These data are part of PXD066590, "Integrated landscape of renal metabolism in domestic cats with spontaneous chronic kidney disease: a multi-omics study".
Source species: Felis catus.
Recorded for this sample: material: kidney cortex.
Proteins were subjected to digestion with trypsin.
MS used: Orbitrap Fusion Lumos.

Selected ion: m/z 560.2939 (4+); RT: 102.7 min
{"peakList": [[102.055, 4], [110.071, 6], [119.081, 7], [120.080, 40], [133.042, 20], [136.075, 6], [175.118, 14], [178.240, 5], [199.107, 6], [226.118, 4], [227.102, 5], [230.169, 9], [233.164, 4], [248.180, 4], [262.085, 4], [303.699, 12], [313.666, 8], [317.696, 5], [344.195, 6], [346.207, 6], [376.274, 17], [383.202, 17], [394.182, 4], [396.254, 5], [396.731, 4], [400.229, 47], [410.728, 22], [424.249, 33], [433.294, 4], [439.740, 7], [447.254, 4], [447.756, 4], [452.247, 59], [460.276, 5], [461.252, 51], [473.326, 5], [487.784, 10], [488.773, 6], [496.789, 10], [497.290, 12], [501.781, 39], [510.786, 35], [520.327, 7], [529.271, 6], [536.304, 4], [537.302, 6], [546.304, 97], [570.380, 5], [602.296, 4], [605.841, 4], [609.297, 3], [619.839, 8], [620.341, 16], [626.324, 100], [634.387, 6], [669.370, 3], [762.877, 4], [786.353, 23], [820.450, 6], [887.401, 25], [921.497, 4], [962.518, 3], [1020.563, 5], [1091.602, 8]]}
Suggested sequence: (tmt)-GHPLGETVAFLTC(cam)PEPQR
Confidence: 99%
Molecular formula: C96[13C]4H157N26[15N]O29S | Precursor error: -0.0 ppm | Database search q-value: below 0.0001 | From protein: Fatty acid synthase (FASN, A0ABI7YDG3) | Protein positions: 1505-1522 | Observed mass: 2237.146 Da
Fragment matches: 102.055 [imm. E], 110.071 [imm. H], 120.080 [imm. F], 133.042 [imm. C(cam)], 175.118 [y1], 199.107 [int PE-CO], 226.118 [int PQ], 227.102 [int PE], 230.169 [cleaved tag], 262.085 [int TC(cam)], 313.666 [y5 2+], 317.696 [b4 2+], 346.207 [b5 2+], 383.202 [y3-NH3], 396.254 [a2], 400.229 [y3], 410.728 [b6 2+], 424.249 [b2], 452.247 [b7-H2O 2+], 461.252 [b7 2+], 501.781 [b8-H2O 2+], 510.786 [b8 2+], 529.271 [y4], 537.302 [b9-H2O 2+], 546.304 [b9 2+], 609.297 [y5-NH3], 619.839 [b10 2+], 626.324 [y5], 634.387 [b4], 786.353 [y6], 820.450 [b6], 887.401 [y7], 921.497 [b7], 1020.563 [b8], 1091.602 [b9]